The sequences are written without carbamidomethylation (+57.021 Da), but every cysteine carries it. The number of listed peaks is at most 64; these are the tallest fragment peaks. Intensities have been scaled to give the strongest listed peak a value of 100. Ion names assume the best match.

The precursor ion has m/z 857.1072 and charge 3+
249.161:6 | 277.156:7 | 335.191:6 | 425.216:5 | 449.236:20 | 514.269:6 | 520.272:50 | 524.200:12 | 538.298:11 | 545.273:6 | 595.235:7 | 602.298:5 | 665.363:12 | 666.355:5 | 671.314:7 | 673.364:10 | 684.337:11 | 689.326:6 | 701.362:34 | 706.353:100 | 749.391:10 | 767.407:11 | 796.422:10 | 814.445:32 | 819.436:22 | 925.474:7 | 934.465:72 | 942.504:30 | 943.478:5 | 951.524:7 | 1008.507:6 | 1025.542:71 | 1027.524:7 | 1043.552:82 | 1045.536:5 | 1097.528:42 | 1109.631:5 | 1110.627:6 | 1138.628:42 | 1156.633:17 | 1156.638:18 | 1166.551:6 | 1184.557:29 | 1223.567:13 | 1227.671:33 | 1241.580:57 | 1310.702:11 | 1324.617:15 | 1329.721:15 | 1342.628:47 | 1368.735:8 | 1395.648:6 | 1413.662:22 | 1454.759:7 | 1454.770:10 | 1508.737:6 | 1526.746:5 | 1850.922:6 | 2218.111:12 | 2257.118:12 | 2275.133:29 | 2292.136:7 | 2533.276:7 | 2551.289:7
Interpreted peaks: 335.191: y3 +TSK, 449.236: y4 +N, 520.272: y5 +A, 706.353: y6 +W, 819.436: y7 +I, 934.465: y8 +D, 1097.528: y9 +Y, 1184.557: y10 +S, 1241.580: y11 +G, 1342.628: y12 +T, 1413.662: y13 +A, 1526.746: y14 +L, 277.156: b2 +YL, 545.273: b5 +GPN, 602.298: b6 +G, 701.362: b7 +V, 814.445: b8 +L, 942.504: b9 +Q, 1043.552: b10 +T, 1156.638: b11 +L, 1227.671: b12 +A, 689.326: y6-NH3, 1166.551: y10-H2O, 1223.567: y11-H2O, 1324.617: y12-H2O, 1395.648: y13-H2O, 1508.737: y14-H2O, 1850.922: y17-H2O, 2275.133: y22-H2O, 684.337: b7-NH3, 925.474: b9-NH3, 1025.542: b10-H2O, 1138.628: b11-H2O, 1310.702: b13-H2O, 1454.759: b15-H2O, 249.161: a2, 673.364: a7
Candidates:
* YLGPNGVLQTLATGSYDIWANTSK - 99%
Molecular formula: C116H177N29O37 | Theoretical neutral mass: 2568.2860 Da | Error: +5.3 ppm | Share of listed intensity explained: 81% | Bonds covered: 18 of 23 | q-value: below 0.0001

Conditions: Derived from Chryseobacterium nematophagum. The sample: material: culture supernatant (secreted proteins); genotype: wild type; time: overnight culture; extract: TCA precipitation. The peptides come from proteins digested with trypsin. For these measurements the instrument was timsTOF HT.